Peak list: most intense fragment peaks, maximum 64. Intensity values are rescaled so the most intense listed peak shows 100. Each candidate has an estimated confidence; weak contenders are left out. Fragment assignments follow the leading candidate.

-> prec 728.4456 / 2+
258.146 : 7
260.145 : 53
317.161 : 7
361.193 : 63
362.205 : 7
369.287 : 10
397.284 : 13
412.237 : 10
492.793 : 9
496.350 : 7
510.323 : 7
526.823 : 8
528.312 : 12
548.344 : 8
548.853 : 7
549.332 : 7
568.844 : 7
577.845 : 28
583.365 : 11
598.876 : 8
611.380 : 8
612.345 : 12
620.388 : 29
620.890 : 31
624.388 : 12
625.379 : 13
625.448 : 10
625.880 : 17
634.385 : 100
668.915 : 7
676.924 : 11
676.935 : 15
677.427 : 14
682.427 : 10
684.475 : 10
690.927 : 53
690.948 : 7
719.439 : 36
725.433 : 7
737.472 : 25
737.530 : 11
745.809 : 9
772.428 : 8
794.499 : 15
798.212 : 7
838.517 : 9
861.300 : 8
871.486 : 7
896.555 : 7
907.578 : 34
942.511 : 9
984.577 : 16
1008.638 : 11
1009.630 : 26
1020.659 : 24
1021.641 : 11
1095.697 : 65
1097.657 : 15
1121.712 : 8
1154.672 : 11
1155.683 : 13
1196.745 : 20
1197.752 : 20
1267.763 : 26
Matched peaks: 684.475 y7, 1095.697 y10 +PWK, 548.344 y10++, 1196.745 y11 +T, 598.876 y11++, 260.145 b2 +MK, 361.193 b3 +T, 772.428 b6 +PWK, 871.486 b7 +V, 984.577 b8 +L, 492.793 b8++, 1097.657 b9 +L, 549.332 b9++, 1154.672 b10 +G, 577.845 b10++, 1267.763 b11 +L, 634.385 b11++, 690.927 b12++ +L, 568.844 b10-H2O++, 625.379 b11-H2O++, 625.880 b11-NH3++, 719.439 p-H2O++, 397.284 int LLGL, 412.237 int PWK, 624.388 int PWKVL, 737.472 int PWKVLL, 1155.683 b10 iso1, 1197.752 y11 iso1
Likeliest peptide: MKTPWKVLLGLLG
Match probability: 99%
Elemental formula: C70H118N16O15S
Theoretical neutral mass: 1454.8683 Da
Precursor mass error: +5.7 ppm
Share of listed intensity explained: 61%
Cleavages seen: 9 of 12
From protein: Dipeptidyl peptidase 4 (Dpp4, P28843)
Position in protein: 1-13
Neutral mass: 1454.877 Da
Order not fixed by the main ion series: M1-K2, P4-K6

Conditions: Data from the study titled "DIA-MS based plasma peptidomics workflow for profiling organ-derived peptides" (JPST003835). The biological source of the sample is Mus musculus. Measurement was carried out with no protease digestion. The experiment used timsTOF HT as its mass spectrometer.